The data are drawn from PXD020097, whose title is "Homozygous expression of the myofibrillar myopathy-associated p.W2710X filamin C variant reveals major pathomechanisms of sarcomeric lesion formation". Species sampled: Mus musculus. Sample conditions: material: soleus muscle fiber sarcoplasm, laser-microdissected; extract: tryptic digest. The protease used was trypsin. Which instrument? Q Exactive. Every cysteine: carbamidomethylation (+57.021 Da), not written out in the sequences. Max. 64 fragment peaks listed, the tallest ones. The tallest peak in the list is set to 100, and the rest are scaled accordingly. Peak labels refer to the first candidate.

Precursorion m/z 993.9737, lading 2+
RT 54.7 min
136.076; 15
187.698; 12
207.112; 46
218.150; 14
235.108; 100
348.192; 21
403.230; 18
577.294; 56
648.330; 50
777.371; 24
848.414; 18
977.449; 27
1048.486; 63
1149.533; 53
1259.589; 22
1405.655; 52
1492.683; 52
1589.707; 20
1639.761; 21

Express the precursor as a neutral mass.
It comes to 1985.933 Da, via (m/z − 1.00728) × 2.

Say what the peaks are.
218.15 is y2 +AK, 403.23 is y5 +GGA, 577.29 is y7 +SS, 648.33 is y8 +A, 777.37 is y9 +E, 848.41 is y10 +A, 977.45 is y11 +E, 1048.49 is y12 +A, 1149.53 is y13 +T, 1405.66 is y16 +GAQ, 1492.68 is y17 +S, 1639.76 is y18 +F, 235.11 is b2 +AY, 348.19 is b3 +L, 1259.59 is y14-H2O, 207.11 is a2, 136.08 is immonium Y

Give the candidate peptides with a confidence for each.
AYLFSGAQTAEAEASSGGAAK, probability 99%